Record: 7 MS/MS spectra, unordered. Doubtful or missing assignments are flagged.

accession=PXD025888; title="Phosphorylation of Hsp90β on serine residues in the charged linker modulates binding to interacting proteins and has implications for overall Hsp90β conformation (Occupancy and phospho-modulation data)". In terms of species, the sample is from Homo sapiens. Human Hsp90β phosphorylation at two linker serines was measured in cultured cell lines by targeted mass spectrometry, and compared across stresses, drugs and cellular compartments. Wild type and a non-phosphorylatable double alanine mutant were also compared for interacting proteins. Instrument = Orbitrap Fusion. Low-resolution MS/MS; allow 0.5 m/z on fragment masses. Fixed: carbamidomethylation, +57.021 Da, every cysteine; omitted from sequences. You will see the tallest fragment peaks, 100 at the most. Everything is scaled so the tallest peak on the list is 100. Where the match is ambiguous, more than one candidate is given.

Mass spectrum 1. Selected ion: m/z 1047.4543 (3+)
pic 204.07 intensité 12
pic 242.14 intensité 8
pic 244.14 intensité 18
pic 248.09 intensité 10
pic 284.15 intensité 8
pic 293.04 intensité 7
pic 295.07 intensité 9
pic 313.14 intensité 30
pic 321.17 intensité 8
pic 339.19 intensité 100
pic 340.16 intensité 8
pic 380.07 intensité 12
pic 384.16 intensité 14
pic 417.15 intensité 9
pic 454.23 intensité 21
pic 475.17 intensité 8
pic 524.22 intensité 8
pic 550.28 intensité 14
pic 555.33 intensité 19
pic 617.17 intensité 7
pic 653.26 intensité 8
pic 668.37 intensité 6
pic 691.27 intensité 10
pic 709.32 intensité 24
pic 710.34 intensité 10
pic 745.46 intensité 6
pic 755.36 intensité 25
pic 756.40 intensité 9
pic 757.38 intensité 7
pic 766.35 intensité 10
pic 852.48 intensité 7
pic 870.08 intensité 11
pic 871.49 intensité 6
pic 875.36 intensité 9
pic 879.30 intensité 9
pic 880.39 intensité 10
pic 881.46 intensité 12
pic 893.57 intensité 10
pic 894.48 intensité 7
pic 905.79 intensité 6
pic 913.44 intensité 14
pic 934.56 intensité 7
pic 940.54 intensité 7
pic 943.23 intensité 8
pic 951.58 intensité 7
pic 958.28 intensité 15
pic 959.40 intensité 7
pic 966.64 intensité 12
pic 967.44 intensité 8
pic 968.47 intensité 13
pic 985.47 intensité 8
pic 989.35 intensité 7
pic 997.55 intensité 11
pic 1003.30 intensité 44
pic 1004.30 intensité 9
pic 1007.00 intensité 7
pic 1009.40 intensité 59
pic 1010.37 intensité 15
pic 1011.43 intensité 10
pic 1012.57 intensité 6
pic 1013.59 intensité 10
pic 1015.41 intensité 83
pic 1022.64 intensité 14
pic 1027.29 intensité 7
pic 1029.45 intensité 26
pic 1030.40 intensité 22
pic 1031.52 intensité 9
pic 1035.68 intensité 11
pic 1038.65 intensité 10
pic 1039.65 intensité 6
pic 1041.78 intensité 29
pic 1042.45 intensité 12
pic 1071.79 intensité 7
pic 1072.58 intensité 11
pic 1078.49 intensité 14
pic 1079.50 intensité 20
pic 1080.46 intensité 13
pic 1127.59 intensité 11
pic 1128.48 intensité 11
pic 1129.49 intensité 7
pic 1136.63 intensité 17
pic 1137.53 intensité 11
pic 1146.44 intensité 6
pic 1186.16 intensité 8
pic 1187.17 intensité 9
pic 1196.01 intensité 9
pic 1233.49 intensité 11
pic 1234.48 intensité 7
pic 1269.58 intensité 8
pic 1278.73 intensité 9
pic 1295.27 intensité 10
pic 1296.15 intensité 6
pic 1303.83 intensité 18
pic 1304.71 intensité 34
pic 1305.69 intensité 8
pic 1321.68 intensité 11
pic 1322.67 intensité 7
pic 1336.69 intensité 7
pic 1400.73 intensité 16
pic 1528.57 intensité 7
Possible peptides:
- QSNASS[+79.9663]DVEVEEK[+8.0142]ETSVSK[+8.0142]EDTDHEEK[+8.0142] [low]
- QSNAS[+79.9663]SDVEVEEK[+8.0142]ETSVSK[+8.0142]EDTDHEEK[+8.0142] [low]
The peaks do not settle the modification site.
Fragment annotation (first sequence):
mz,ion
284.15,y2
313.14,b3-NH3
384.16,b4-NH3 or y6 2+
550.28,y4
766.35,y6
881.46,y7
893.57,y15 2+
905.79,b17-H3PO4 2+
958.28,y16 2+
1022.64,y17 2+
1041.78,p-H2O 3+
1079.50,b10-H2O
1080.46,b10-H2O isotope
1128.48,b11-H3PO4 or y9-H2O
1136.63,y19 2+
1146.44,y9
1186.16,y20 2+
1233.49,y10
1234.48,y10 isotope
1321.68,y23-H3PO4 2+

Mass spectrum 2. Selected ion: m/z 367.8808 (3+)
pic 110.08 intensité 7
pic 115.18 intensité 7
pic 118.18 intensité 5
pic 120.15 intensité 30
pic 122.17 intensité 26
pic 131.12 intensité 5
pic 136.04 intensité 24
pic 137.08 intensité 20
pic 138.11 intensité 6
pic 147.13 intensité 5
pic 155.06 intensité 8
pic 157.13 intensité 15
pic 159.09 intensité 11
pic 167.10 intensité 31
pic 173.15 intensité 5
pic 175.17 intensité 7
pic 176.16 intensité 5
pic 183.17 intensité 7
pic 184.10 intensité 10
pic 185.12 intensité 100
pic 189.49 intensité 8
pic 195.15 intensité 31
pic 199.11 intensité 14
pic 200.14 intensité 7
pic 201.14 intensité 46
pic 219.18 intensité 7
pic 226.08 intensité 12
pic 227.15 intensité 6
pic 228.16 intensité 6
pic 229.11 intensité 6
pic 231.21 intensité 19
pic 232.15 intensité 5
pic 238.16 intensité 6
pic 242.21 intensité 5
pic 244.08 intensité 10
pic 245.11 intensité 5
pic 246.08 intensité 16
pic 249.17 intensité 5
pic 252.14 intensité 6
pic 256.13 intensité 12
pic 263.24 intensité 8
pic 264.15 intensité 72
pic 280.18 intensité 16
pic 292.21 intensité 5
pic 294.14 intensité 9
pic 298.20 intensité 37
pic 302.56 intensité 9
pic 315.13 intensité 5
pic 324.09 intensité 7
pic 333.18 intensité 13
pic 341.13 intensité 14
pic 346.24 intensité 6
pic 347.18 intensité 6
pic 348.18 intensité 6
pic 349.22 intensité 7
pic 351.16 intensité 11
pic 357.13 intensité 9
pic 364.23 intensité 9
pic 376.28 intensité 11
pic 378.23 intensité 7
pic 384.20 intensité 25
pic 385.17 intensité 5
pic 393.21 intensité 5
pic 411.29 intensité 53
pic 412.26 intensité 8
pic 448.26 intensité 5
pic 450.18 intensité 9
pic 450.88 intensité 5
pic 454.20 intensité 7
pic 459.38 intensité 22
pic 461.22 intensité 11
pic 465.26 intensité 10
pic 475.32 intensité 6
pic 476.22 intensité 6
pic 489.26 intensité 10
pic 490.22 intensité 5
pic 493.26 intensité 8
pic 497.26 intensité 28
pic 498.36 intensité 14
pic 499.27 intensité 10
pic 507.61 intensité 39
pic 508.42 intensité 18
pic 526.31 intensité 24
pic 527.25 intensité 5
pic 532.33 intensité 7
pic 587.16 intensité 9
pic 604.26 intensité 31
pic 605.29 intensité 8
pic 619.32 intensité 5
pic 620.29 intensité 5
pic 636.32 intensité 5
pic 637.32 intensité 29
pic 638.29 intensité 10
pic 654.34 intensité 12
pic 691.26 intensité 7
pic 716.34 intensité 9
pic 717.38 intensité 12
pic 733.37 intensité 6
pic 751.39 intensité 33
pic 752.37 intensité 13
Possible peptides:
- SPR[+10.0083]PQDLIR[+10.0083] [very high]
Fragment annotation:
mz,ion
157.13,a2
167.10,y1-H2O or b2-H2O
185.12,y1 or b2
264.15,y4 2+
298.20,y2
351.16,b3
376.28,y6 2+
411.29,y3
412.26,y3 isotope
448.26,b4
459.38,y7 2+ or b8 2+
507.61,y8 2+
526.31,y4
527.25,y4 isotope
654.34,y5
691.26,b6
751.39,y6
752.37,y6 isotope

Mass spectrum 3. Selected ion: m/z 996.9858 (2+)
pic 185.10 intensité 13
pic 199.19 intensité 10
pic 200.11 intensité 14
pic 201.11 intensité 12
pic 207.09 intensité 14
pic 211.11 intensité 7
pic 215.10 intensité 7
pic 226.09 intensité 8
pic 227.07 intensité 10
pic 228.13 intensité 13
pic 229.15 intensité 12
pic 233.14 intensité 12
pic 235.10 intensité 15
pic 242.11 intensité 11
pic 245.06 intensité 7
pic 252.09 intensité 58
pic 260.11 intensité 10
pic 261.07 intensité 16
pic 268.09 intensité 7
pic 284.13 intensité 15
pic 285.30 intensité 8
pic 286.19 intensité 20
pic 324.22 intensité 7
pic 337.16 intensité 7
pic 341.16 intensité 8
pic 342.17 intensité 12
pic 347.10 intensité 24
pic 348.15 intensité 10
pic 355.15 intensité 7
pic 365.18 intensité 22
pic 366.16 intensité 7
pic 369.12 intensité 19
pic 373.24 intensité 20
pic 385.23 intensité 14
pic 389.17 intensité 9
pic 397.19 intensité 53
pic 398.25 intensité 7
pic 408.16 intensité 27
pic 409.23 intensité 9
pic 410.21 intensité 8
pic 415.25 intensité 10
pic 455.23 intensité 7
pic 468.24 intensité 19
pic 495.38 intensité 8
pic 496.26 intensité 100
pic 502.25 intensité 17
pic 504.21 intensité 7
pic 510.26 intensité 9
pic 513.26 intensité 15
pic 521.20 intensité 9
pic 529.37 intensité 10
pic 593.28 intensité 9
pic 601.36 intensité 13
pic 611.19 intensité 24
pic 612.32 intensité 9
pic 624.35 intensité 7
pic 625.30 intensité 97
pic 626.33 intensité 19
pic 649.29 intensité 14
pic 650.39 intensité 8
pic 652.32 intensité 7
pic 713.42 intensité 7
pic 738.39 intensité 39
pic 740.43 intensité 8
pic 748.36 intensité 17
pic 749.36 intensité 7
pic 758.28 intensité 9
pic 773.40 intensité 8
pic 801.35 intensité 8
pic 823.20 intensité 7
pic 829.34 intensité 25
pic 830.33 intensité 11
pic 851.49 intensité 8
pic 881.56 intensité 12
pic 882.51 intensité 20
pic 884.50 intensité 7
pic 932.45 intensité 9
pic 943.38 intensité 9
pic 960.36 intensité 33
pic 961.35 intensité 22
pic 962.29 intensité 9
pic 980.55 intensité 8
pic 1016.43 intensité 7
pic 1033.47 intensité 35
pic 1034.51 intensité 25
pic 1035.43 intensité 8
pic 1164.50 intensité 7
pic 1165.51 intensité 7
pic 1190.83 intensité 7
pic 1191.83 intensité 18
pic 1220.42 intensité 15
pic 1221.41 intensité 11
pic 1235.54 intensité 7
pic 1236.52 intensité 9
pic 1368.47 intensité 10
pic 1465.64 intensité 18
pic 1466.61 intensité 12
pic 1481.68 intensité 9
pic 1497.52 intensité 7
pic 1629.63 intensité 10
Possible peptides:
- HNIMDFAMPYFIQVMK[+8.0142] [very high]
Fragment annotation:
mz,ion
235.10,b2-NH3
252.09,b2
268.09,y2-H2O
286.19,y2
337.16,a3
347.10,b3-H2O
365.18,b3
366.16,b3 isotope
385.23,y3
468.24,a4
496.26,b4
513.26,y4
529.37,b9 2+
593.28,b5-H2O
611.19,b5
612.32,b5 isotope
626.33,y5
758.28,b6
773.40,y6
801.35,a7
829.34,b7
830.33,b7 isotope
943.38,b8-NH3
960.36,b8
961.35,b8 isotope
1016.43,y8-NH3
1033.47,y8
1034.51,y8 isotope
1164.50,y9
1220.42,b10
1221.41,b10 isotope
1235.54,y10

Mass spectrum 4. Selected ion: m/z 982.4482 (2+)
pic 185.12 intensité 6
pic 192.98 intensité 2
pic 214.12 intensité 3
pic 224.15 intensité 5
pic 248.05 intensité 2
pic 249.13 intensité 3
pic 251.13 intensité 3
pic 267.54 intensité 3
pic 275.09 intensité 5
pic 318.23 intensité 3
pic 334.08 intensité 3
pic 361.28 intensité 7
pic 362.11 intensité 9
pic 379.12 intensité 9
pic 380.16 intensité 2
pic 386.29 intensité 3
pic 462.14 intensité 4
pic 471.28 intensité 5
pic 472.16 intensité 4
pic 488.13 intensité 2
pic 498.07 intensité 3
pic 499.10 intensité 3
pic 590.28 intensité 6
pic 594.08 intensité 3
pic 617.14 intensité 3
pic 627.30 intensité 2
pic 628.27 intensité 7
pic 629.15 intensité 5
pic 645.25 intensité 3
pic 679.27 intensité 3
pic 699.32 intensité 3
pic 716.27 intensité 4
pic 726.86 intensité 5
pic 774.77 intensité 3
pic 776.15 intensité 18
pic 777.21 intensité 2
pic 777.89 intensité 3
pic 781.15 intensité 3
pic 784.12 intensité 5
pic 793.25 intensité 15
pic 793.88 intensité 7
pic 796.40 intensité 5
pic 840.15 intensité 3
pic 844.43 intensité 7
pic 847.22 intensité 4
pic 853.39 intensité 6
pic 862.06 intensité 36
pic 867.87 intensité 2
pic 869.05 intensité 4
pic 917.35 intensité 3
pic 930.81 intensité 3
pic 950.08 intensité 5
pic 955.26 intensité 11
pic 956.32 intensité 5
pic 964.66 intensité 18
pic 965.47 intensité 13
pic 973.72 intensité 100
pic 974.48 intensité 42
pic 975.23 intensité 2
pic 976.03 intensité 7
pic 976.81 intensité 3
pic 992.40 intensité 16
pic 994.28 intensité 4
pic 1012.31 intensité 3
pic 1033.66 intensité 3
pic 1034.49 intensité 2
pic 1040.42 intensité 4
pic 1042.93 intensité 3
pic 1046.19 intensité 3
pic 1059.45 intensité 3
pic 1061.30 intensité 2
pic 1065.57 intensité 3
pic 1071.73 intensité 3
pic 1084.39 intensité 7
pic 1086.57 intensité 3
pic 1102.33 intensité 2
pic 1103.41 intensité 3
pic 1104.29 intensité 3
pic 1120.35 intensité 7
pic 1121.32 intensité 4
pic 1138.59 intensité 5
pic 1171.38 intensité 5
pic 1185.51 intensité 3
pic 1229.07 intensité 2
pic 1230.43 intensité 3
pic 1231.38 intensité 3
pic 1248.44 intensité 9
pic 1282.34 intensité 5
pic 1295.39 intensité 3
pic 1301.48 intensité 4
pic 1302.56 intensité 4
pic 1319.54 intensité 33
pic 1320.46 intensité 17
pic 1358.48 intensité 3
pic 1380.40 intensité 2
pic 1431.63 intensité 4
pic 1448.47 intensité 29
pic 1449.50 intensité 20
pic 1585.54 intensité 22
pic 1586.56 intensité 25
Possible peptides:
- QLHHEAQQSEGEQNYR[+10.0083] [very high]
Fragment annotation:
mz,ion
185.12,y1
214.12,a2
224.15,b2-H2O
362.11,b3-NH3
379.12,b3
380.16,b3 isotope
462.14,y3
488.13,a4
498.07,b4-H2O
499.10,b4-NH3
590.28,y4
617.14,a5
627.30,b5-H2O
628.27,b5-NH3
645.25,b5
699.32,b6-NH3
716.27,b6
776.15,y6
777.21,y6 isotope
793.25,y13 2+
844.43,b7
862.06,y14 2+
955.26,b8-NH3
956.32,b8-NH3 isotope
973.72,p-H2O 2+
992.40,y8
1059.45,b9
1102.33,y9-H2O
1103.41,y9-NH3
1120.35,y9
1121.32,y9 isotope
1171.38,b10-NH3
1230.43,y10-H2O
1231.38,y10-NH3
1248.44,y10
1301.48,y11-H2O
1319.54,y11
1320.46,y11 isotope
1448.47,y12
1449.50,y12 isotope
1585.54,y13
1586.56,y13 isotope

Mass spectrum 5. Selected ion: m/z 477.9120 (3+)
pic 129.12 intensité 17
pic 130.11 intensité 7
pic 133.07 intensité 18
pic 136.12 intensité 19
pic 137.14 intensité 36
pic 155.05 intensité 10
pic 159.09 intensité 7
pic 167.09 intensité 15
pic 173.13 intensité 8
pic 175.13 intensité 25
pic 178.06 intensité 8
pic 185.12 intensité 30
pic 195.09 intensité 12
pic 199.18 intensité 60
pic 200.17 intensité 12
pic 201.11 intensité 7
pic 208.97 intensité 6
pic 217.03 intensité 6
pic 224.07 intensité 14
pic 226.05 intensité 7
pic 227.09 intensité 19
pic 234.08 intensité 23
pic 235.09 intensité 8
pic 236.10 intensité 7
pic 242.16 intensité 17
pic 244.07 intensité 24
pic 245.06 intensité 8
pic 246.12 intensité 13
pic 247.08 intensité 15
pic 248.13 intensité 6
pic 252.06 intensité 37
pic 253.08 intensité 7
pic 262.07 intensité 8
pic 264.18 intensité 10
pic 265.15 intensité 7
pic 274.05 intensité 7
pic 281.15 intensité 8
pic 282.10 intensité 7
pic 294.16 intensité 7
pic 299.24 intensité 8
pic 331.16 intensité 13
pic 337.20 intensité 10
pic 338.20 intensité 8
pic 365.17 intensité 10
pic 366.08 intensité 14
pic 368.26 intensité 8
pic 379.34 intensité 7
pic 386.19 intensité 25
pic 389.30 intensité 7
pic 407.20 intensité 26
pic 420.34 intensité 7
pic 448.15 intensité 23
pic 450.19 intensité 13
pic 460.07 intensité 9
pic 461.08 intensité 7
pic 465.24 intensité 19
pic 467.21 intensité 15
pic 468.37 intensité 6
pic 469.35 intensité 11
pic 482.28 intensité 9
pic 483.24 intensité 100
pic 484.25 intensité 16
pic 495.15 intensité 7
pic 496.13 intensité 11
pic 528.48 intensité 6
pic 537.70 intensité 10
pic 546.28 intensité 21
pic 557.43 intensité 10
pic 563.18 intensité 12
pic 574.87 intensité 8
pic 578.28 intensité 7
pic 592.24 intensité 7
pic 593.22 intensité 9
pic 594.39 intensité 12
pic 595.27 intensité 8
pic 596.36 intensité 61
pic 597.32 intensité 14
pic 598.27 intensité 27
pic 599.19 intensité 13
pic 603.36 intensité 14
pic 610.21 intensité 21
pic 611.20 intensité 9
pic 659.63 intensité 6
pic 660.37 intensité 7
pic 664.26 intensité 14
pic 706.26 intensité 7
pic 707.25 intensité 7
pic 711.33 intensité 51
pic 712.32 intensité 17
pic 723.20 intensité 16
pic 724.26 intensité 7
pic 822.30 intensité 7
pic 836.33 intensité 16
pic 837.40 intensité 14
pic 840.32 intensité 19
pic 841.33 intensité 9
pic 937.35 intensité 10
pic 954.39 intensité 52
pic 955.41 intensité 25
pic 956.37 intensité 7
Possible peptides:
- LLGGHNEDLPSNR[+10.0083] [very high]
Fragment annotation:
mz,ion
167.09,y1-H2O
185.12,y1
199.18,a2
227.09,b2
242.16,y4 2+
281.15,y2-H2O
299.24,y2
368.26,y3-H2O
386.19,y3
465.24,y4-H2O
483.24,y4
484.25,y4 isotope
546.28,y9 2+
574.87,y10 2+
578.28,y5-H2O
592.24,b6
596.36,y5
597.32,y5 isotope
603.36,y11 2+
711.33,y6
712.32,y6 isotope
836.33,b8
840.32,y7
841.33,y7 isotope
954.39,y8
955.41,y8 isotope

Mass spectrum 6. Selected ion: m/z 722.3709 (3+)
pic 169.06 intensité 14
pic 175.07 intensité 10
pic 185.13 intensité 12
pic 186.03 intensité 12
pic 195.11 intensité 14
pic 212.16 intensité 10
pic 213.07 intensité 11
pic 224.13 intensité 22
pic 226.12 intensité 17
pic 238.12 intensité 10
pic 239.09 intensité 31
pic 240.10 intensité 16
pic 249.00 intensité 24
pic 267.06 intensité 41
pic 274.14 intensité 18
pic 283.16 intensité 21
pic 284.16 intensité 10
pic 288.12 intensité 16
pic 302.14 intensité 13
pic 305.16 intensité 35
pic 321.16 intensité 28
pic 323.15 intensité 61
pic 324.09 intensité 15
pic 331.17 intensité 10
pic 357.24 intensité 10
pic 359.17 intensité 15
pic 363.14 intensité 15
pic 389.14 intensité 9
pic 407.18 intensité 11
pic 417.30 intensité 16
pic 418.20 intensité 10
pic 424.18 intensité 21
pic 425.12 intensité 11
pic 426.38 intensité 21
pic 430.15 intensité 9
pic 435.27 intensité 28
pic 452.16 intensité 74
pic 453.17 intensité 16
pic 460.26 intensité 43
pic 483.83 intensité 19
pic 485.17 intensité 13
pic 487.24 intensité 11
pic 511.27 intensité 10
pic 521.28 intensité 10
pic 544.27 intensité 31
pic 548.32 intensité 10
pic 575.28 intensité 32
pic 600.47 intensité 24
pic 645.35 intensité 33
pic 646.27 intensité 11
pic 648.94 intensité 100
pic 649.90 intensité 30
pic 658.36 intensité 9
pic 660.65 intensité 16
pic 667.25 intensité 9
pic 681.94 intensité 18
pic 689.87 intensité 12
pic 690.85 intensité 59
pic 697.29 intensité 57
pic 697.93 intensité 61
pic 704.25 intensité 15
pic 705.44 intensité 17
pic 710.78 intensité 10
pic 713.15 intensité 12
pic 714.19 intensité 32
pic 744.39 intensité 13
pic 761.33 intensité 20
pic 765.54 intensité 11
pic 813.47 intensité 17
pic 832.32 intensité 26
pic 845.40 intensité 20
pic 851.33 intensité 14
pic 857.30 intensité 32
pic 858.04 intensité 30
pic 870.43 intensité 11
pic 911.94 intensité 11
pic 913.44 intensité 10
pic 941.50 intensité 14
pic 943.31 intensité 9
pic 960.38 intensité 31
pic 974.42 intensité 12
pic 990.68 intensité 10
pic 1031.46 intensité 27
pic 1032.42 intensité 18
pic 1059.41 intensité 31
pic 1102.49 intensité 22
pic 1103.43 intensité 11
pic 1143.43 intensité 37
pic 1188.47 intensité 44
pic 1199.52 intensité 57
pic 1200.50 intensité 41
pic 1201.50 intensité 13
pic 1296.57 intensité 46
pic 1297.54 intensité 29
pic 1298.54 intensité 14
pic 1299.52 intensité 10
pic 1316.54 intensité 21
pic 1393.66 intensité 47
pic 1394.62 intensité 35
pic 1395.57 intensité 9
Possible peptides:
- GQHEPSK[+8.0142]PPPAGETVTGGFGAK[+8.0142] [very high]
Fragment annotation:
mz,ion
169.06,b2-NH3
226.12,y2
283.16,y3
305.16,b3-H2O
323.15,b3
424.18,a4
430.15,y4
452.16,b4
453.17,b4 isotope
483.83,b9 2+
487.24,y5
544.27,y6
600.47,y13 2+
645.35,y7
646.27,y7 isotope
648.94,y14 2+
660.65,b13 2+ or y20 3+
697.29,y15 2+
744.39,y8
761.33,b15 2+
765.54,y16 2+
845.40,y9
857.30,y18 2+
974.42,y10
990.68,y20 2+
1031.46,y11
1032.42,y11 isotope
1102.49,y12
1103.43,y12 isotope
1199.52,y13
1200.50,y13 isotope
1296.57,y14
1297.54,y14 isotope
1393.66,y15
1394.62,y15 isotope

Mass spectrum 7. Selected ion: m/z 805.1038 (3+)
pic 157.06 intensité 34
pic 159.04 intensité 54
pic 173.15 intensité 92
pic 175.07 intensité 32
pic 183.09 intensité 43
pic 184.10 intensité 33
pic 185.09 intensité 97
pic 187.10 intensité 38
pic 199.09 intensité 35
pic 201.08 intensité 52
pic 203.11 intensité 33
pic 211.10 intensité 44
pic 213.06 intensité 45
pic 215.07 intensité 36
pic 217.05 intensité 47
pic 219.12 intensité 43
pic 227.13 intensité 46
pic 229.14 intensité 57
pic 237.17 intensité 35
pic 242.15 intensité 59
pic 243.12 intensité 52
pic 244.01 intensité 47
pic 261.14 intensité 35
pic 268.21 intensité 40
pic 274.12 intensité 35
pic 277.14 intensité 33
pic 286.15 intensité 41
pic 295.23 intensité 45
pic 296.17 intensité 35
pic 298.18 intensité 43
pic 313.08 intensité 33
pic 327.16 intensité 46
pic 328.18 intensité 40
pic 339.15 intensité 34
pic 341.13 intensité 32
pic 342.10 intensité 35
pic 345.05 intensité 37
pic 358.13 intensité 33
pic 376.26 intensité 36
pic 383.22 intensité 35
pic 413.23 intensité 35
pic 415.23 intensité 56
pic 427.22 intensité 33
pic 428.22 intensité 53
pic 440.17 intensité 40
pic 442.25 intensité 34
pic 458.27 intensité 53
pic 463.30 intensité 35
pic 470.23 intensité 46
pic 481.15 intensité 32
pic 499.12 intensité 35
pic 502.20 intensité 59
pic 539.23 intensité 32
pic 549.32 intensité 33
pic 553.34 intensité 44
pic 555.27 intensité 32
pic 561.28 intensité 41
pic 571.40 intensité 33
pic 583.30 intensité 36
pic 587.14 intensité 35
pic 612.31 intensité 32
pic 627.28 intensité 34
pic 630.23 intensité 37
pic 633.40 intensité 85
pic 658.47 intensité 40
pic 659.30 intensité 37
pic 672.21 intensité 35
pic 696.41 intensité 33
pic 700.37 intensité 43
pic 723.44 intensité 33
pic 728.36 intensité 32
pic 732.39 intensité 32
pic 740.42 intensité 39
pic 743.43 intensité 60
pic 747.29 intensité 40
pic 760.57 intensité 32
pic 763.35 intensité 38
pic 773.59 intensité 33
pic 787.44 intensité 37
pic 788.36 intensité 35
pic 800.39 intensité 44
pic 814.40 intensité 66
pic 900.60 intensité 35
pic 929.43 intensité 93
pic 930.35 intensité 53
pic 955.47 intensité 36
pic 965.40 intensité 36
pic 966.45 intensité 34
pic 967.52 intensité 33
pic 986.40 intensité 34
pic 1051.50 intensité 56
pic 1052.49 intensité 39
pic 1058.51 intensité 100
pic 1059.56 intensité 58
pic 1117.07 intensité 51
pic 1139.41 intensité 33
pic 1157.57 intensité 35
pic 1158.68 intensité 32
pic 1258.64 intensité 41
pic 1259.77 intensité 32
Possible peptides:
- TATALLESPLSATVEDALQSFLK[+8.0142] [very high]
Fragment annotation:
mz,ion
173.15,b2
268.21,y2
274.12,b3
345.05,b4
415.23,y3
458.27,b5
502.20,y4
571.40,b6
630.23,y5
700.37,b7
743.43,y6
787.44,b8
800.39,b16 2+
814.40,y7 or y15 2+
929.43,y8
930.35,y8 isotope
1058.51,y9
1059.56,y9 isotope
1157.57,y10
1158.68,y10 isotope
1258.64,y11
1259.77,y11 isotope